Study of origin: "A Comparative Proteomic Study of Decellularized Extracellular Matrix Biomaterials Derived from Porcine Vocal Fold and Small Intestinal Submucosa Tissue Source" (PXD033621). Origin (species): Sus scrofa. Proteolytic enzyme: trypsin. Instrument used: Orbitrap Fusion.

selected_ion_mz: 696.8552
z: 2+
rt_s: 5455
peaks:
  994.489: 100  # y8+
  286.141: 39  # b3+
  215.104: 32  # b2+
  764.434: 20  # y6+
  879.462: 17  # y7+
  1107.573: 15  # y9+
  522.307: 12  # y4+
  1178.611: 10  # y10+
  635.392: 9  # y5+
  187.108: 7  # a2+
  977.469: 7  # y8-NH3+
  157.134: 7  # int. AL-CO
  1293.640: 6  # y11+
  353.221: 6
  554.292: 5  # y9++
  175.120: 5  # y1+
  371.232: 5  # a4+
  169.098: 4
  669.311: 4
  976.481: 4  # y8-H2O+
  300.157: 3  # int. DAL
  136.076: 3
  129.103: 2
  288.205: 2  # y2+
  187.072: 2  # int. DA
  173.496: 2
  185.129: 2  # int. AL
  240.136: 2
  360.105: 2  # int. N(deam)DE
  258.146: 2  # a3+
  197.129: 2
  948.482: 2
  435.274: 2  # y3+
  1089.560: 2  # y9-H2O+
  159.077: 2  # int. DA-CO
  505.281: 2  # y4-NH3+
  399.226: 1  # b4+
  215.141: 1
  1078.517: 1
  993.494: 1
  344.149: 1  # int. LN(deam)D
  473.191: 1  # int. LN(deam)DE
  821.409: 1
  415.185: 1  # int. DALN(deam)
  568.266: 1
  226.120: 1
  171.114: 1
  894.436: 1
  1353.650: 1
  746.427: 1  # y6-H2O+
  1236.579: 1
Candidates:
1) VDALN(deam)DEISFLR - firm
Theoretical neutral mass: 1391.6933 Da | Precursor mass error: +1.9 ppm | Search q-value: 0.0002